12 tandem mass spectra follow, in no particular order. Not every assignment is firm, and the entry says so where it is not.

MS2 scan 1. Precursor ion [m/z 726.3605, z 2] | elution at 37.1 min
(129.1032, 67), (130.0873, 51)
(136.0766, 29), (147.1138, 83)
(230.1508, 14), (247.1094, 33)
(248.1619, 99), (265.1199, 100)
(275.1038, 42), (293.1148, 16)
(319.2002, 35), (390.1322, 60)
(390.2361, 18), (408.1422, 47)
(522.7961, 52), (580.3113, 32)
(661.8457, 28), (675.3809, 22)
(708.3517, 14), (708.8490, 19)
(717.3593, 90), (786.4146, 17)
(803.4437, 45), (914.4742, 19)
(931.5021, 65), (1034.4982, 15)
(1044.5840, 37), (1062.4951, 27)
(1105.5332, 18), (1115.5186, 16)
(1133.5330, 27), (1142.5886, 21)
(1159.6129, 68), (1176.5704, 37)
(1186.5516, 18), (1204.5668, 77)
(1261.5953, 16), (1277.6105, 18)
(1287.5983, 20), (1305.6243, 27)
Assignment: EYDLQQREAATK - 0.99
Mass error: +0.8 ppm | Cleavages seen: 10 of 11 | Neutral mass: 1450.706 Da
Annotated peaks:
147.11	y1
248.16	y2
319.20	y3
390.24	y4
675.38	y6
803.44	y7
931.50	y8
1044.58	y9
522.80	y9(2+)
1159.61	y10
580.31	y10(2+)
661.85	y11(2+)
293.11	b2
408.14	b3
1062.50	b8
1133.53	b9
1204.57	b10
1305.62	b11
129.10	y1-H2O
130.09	y1-NH3
230.15	y2-H2O
786.41	y7-NH3
914.47	y8-NH3
1142.59	y10-NH3
275.10	b2-H2O
390.13	b3-H2O
1115.52	b9-H2O
1186.55	b10-H2O
1287.60	b11-H2O
265.12	a2
1034.50	a8
1105.53	a9
1176.57	a10
717.36	precursor-H2O(2+)
136.08	immonium Y

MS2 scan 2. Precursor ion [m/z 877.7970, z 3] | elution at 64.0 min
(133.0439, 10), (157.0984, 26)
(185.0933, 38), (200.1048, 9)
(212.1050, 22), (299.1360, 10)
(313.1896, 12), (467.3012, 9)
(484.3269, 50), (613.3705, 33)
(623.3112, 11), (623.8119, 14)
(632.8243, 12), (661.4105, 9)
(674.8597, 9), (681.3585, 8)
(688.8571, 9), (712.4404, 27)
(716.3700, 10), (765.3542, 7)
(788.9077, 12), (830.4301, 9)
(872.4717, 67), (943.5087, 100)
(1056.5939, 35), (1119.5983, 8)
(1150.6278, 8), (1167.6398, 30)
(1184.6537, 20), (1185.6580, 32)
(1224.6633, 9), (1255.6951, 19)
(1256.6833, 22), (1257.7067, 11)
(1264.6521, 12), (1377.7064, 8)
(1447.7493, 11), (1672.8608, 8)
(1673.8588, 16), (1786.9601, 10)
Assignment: SPNPSLLHLC(cam)GSLAQLAC(cam)VEPVRL - 0.90
Mass error: +0.7 ppm | Cleavages seen: 11 of 23 | Neutral mass: 2630.369 Da
Annotated peaks:
484.33	y4
613.37	y5
712.44	y6
872.47	y7
943.51	y8
1056.59	y9
1184.65	y10
1255.70	y11
1672.86	y15
185.09	b2
299.14	b3
688.86	b13(2+)
1447.75	b14
467.30	y4-NH3
623.31	b12-H2O(2+)
157.10	a2
200.10	AQ internal
212.11	PN internal
313.19	LAQ internal
661.41	PSLLHL internal
133.04	immonium C(cam)
623.81	b12-H2O(2+) isotope
1673.86	y15 isotope

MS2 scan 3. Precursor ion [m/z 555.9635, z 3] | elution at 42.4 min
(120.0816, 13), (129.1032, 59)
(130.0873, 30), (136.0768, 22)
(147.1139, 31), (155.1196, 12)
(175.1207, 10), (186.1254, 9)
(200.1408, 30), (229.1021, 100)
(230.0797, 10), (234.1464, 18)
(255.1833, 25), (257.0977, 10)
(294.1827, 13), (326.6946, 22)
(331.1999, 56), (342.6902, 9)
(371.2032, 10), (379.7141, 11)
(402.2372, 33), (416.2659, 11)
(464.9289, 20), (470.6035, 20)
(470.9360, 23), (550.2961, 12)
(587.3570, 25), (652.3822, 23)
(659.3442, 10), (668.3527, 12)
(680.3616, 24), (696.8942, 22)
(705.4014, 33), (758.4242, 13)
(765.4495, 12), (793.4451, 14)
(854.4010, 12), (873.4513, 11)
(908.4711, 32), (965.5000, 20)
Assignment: C(pyrocam)LPIRGIDGNGKAPSK - 0.75; another sequence or form - 0.25
Neutral mass: 1664.869 Da
Annotated peaks:
147.11	y1
234.15	y2
331.20	y3
402.24	y4
587.36	y6
294.18	y6(2+)
758.42	y8
379.71	y8(2+)
873.45	y9
705.40	y14(2+)
470.60	y14(3+)
257.10	b2
680.36	b6
793.45	b7
908.47	b8
965.50	b9
668.35	b13(2+)
129.10	y1-H2O
130.09	y1-NH3
342.69	y7-NH3(2+)
371.20	y8-NH3(2+)
696.89	y14-NH3(2+)
659.34	b13-H2O(2+)
229.10	a2
765.45	a7
550.30	precursor-NH3(3+)
186.13	GK internal
200.14	KA internal
652.38	PIRGID internal
470.94	y14(3+) isotope

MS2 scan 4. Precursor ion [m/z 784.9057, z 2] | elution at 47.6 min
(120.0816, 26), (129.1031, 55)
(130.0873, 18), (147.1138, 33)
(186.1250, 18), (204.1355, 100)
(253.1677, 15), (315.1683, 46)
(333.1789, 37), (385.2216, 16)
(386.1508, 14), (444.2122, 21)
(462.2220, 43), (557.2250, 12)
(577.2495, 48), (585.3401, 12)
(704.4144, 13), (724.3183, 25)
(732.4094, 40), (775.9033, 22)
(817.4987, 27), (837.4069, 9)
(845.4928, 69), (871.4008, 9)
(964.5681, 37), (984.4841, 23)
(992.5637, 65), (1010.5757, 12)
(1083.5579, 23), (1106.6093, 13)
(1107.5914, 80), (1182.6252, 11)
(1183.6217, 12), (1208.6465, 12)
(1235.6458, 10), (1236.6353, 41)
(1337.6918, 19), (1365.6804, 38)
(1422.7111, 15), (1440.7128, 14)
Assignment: IRDVTFLFN(deam)EEGK - 0.90
Mass error: +5.5 ppm | Cleavages seen: 9 of 12 | Neutral mass: 1567.797 Da
Annotated peaks:
147.11	y1
204.14	y2
333.18	y3
462.22	y4
577.25	y5
724.32	y6
837.41	y7
984.48	y8
385.22	b3
585.34	b5
732.41	b6
845.49	b7
992.56	b8
1107.59	b9
1236.64	b10
1365.68	b11
1422.71	b12
129.10	y1-H2O
130.09	y1-NH3
186.13	y2-H2O
315.17	y3-H2O
444.21	y4-H2O
253.17	b2-NH3
704.41	a6
817.50	a7
964.57	a8
1208.65	a10
1337.69	a11
775.90	precursor-H2O(2+)
120.08	immonium F

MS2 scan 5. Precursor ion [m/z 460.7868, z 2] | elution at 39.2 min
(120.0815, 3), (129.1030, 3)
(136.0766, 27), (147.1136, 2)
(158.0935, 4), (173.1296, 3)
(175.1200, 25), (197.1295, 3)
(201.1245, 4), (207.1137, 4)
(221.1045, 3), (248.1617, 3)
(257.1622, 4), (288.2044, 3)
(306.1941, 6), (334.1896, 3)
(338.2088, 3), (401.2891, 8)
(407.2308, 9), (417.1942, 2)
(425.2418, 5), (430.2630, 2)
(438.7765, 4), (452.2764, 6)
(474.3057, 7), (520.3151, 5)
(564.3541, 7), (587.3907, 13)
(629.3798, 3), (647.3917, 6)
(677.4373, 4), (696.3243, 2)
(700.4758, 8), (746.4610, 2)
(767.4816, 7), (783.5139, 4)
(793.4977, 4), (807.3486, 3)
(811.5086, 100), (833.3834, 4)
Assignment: HT(-h2o)LLSLVR - 0.90
Mass error: -1.4 ppm | Cleavages seen: 6 of 7 | Neutral mass: 919.559 Da
Annotated peaks:
175.12	y1
474.31	y4
587.39	y5
700.48	y6
783.51	y7
221.10	b2
334.19	b3
647.39	b6
746.46	b7
158.09	y1-NH3
257.16	y2-NH3
629.38	b6-H2O
306.19	a3
452.28	precursor-NH3(2+)

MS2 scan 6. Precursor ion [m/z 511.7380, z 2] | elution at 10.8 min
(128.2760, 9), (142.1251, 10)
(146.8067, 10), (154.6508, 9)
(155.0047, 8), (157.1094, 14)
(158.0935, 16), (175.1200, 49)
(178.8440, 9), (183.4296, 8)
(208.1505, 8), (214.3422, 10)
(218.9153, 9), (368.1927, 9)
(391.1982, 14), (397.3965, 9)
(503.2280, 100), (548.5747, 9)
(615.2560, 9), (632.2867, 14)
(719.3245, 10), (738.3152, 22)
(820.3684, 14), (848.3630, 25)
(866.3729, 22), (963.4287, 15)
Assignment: RQSMESER - 0.99
Mass error: +0.3 ppm | Cleavages seen: 5 of 7 | Neutral mass: 1021.461 Da
Annotated peaks:
175.12	y1
391.20	y3
738.32	y6
866.37	y7
632.29	b5
719.32	b6
848.36	b7
157.11	y1-H2O
158.09	y1-NH3
615.26	b5-NH3
820.37	a7
503.23	precursor-NH3(2+)

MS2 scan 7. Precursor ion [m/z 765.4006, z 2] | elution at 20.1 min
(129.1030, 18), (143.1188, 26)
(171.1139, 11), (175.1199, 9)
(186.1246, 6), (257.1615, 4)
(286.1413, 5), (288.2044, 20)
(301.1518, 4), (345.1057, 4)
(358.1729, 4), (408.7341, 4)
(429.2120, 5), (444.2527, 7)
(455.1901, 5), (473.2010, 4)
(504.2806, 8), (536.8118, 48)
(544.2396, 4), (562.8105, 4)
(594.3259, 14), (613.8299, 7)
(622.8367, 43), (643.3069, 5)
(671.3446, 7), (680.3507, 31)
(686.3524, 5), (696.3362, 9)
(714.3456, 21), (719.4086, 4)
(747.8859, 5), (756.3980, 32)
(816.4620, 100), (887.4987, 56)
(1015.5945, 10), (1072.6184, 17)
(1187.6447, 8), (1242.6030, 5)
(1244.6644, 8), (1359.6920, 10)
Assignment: GIDGN(deam)GKAPSKSELR - 0.99
Mass error: +1.4 ppm | Cleavages seen: 11 of 14 | Neutral mass: 1528.787 Da
Annotated peaks:
175.12	y1
288.20	y2
504.28	y4
719.41	y6
816.46	y7
408.73	y7(2+)
887.50	y8
444.25	y8(2+)
1015.59	y9
1072.62	y10
536.81	y10(2+)
1187.64	y11
594.33	y11(2+)
1244.66	y12
622.84	y12(2+)
1359.69	y13
680.35	y13(2+)
171.11	b2
286.14	b3
643.31	b7
714.35	b8
1242.60	b13
613.83	y12-H2O(2+)
671.34	y13-H2O(2+)
696.34	b8-H2O
143.12	a2
686.35	a8
756.40	precursor-H2O(2+)
186.12	GK internal
257.16	GKA internal
301.15	N(deam)GK internal
345.11	DGN(deam)G internal
358.17	GN(deam)GK internal

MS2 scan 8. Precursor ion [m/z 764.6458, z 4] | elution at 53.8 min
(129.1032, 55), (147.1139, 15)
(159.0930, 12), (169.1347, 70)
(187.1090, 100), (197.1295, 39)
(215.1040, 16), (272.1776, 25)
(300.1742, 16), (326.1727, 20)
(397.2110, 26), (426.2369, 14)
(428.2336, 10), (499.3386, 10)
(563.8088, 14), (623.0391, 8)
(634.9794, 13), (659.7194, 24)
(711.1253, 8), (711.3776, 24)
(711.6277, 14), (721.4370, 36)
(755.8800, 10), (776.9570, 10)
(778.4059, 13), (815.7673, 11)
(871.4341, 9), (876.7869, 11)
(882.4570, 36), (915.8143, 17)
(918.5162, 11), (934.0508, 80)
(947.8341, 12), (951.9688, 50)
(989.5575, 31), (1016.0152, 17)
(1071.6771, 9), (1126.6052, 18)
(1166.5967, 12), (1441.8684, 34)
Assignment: DVPVEALTTVKPYC(cam)NEIHAQAQLW(diox)LK - 0.35; another sequence or form - 0.65
Neutral mass: 3054.554 Da
Annotated peaks:
147.11	y1
918.52	y7
989.56	y8
1126.61	y9
563.81	y9(2+)
951.97	y15(2+)
634.98	y15(3+)
1016.02	y16(2+)
1166.60	y19(2+)
815.77	y20(3+)
882.46	y22(3+)
947.83	y24(3+)
711.13	y24(4+)
215.10	b2
129.10	y1-H2O
778.41	b14-H2O(2+)
187.11	a2
326.17	PVE internal
397.21	PVEA internal
159.09	immonium W
711.38	y24(4+) isotope
711.63	y24(4+) 2nd isotope

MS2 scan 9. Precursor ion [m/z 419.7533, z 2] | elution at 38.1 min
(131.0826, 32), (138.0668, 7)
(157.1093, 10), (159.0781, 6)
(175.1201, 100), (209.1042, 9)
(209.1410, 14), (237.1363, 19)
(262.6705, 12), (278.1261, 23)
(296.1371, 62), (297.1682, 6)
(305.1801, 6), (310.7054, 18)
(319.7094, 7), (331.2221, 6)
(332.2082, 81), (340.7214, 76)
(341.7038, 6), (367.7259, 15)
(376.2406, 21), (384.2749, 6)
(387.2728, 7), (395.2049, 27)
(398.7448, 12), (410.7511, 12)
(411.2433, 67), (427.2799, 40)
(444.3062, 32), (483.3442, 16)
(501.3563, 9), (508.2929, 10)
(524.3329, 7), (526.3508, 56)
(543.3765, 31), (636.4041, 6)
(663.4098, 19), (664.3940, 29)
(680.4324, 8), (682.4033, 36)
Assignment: SAHVLRR - 0.99
Mass error: -1.5 ppm | Cleavages seen: 6 of 6 | Neutral mass: 837.492 Da
Annotated peaks:
175.12	y1
331.22	y2
444.31	y3
543.38	y4
680.43	y5
340.72	y5(2+)
376.24	y6(2+)
159.08	b2
296.14	b3
395.20	b4
508.29	b5
664.39	b6
157.11	y1-H2O
427.28	y3-NH3
526.35	y4-NH3
663.41	y5-NH3
332.21	y5-NH3(2+)
367.73	y6-NH3(2+)
278.13	b3-H2O
131.08	a2
410.75	precursor-H2O(2+)
411.24	precursor-NH3(2+)
209.10	AH internal
209.14	HV-CO internal
237.14	HV internal

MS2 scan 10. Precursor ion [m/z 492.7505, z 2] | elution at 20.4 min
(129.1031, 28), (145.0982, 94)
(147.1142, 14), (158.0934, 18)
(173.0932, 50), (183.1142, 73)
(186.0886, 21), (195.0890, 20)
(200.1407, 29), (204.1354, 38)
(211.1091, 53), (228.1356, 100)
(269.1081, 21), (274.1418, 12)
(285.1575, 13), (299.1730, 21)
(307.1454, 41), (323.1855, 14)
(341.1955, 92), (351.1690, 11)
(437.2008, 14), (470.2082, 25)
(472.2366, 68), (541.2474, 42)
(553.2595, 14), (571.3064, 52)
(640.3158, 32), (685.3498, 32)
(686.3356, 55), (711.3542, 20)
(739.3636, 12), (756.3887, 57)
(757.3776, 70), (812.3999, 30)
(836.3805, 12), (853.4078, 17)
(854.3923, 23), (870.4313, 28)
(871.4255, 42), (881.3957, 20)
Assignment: LNAN(deam)VMHGK - 0.99
Mass error: +0.6 ppm | Cleavages seen: 8 of 8 | Neutral mass: 983.486 Da
Annotated peaks:
147.11	y1
204.14	y2
341.20	y3
472.24	y4
571.31	y5
686.34	y6
757.38	y7
871.43	y8
228.14	b2
299.17	b3
129.10	y1-H2O
323.19	y3-H2O
854.39	y8-NH3
211.11	b2-NH3
200.14	a2
158.09	NA-CO internal
186.09	NA internal
195.09	HG internal
269.11	MH internal

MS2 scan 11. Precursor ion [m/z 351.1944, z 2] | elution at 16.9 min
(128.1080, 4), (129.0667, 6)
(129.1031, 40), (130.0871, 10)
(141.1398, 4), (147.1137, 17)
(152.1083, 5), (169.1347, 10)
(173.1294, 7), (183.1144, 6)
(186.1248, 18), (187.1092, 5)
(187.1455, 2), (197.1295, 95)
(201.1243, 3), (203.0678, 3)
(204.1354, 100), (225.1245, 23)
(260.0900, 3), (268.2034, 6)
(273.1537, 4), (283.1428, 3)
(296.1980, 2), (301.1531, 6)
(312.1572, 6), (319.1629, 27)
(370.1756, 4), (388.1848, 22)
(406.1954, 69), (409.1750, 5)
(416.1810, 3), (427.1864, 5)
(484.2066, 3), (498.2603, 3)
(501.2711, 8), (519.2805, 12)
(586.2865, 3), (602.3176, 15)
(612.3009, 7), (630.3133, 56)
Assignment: VT(-h2o)ISDGK - 0.70; VTIS(-h2o)DGK - 0.10; VTISD(-h2o)GK - 0.05
Neutral mass: 700.374 Da
Annotated peaks (first sequence):
147.11	y1
204.14	y2
319.16	y3
406.20	y4
519.28	y5
602.32	y6
183.11	b2
296.20	b3
498.26	b5
129.10	y1-H2O
130.09	y1-NH3
186.12	y2-H2O
187.11	y2-NH3
301.15	y3-H2O
388.18	y4-H2O
501.27	y5-H2O
268.20	a3
169.13	T(-h2o)I-CO internal
173.13	IS-CO internal
197.13	T(-h2o)I internal
201.12	IS internal
203.07	SD internal
260.09	SDG internal

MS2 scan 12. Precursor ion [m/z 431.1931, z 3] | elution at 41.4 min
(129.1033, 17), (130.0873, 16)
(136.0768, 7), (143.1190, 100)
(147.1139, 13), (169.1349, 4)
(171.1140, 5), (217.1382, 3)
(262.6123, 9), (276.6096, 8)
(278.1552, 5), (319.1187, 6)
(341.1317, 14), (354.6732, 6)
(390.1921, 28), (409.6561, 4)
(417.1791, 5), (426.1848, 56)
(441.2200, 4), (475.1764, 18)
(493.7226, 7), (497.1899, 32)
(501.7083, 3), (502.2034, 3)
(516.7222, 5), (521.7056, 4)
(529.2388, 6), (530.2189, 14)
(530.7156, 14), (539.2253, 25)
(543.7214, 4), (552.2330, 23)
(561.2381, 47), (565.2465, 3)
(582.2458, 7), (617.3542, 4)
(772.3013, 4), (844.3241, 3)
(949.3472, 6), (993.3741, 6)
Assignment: GITQNALDYMK, carrying a calcium ion in place of two protons (+37.947 Da) at an undetermined site - 0.40; another sequence or form - 0.60
Neutral mass: 1290.557 Da
Annotated peaks:
147.11	y1
278.16	y2
441.22	y3
561.24	y9(2+)
171.11	b2
129.10	y1-H2O
130.09	y1-NH3
501.71	y8-H2O(2+)
502.20	y8-NH3(2+)
552.23	y9-H2O(2+)
143.12	a2
136.08	immonium Y

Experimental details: The sample was digested using trypsin. The instrument was Orbitrap Exploris 480, and the fragmentation method was HCD.